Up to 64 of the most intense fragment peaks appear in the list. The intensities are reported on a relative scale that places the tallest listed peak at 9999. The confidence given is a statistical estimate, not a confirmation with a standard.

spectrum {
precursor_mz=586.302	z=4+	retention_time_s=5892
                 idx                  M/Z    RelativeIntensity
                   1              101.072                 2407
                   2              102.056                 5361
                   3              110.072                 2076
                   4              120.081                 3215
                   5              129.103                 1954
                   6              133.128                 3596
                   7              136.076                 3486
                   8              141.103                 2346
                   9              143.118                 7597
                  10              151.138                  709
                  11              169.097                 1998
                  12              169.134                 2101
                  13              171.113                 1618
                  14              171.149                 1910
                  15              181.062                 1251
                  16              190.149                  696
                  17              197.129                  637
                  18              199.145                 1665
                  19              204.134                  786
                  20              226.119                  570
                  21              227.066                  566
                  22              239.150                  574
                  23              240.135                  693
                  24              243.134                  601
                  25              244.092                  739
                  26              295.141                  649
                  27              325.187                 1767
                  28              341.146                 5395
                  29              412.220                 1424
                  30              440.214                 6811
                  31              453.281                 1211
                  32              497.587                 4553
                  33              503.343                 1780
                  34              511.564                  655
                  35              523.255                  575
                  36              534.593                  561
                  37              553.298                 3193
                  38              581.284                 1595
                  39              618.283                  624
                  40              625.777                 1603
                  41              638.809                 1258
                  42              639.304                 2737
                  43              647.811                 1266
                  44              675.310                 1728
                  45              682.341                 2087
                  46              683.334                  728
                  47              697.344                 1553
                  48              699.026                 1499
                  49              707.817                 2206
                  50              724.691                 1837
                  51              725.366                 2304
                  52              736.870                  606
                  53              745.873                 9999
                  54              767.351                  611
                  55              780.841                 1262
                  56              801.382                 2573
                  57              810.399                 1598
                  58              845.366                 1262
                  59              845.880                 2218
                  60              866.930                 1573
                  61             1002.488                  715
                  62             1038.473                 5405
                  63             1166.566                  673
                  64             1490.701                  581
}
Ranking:
- GLPAGDVLEPVQKPHEGPGEMGK (99%)
Molecular formula: C102H164N28O33S
Calculated monoisotopic mass: 2341.1736 Da
Bonds covered: 12 of 22
Precursor neutral mass: 2341.179 Da
Stretches of unproven order: G1-L2, P3-A4, G5-V7, P14-E16, P18-M21, G22-K23
Assigned peaks:
101.072	imm. Q
102.056	imm. E
110.072	imm. H
129.103	y1-H2O
143.118	a2
171.113	b2
204.134	y2
226.119	int PAG
244.092	int AGD
325.187	int PVQ
341.146	int PAGD
440.214	int PAGDV
453.281	int PVQK
497.587	y14^3
553.298	int PAGDVL
618.283	y6
638.809	y12-H2O^2
639.304	y12-NH3^2
647.811	y12^2
675.310	y7
697.344	y13^2
724.691	y21^3
736.870	y14-H2O^2
745.873	y14^2
801.382	y15-H2O^2
810.399	y15^2
866.930	y16^2
1002.488	y19^2
1038.473	y10
1166.566	y11

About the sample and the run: The sample is from Homo sapiens. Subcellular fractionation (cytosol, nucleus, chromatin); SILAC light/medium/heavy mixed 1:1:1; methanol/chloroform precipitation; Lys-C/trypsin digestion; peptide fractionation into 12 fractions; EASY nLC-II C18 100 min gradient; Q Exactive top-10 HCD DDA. Recorded for this sample: material: cultured cells; method: SILAC triplex (light, medium, heavy), Q Exactive HCD DDA; mixed cell types: embryonic stem cells, embryonic stem cell-derived MSC, bone marrow-derived MSC; extract: nuclear protein fraction; fraction: 3. Cleaved with trypsin. Fragmentation technique: HCD.